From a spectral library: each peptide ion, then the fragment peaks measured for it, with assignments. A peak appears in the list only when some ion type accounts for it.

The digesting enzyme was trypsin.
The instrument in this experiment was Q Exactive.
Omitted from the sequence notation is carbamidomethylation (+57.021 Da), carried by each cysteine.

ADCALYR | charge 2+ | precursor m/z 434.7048
133.0431,22.2(C(cam) immonium) 136.0761,100.0(Y immonium) 158.0927,4.8(y(1)-NH3+) 159.0763,16.0(a(2)+) 175.1196,37.0(y(1)+) 187.0712,4.0(b(2)+) 204.0804,10.6(CA-CO internal) 232.0761,5.6(CA internal) 276.0651,3.7(DC internal) 321.1554,15.9(y(2)-NH3+)
338.1827,13.8(y(2)+) 347.0999,3.6(b(3)+) 451.2665,20.2(y(3)+) 522.3066,45.6(y(4)+) 682.3323,24.0(y(5)+)
Confidence in the match: 0.99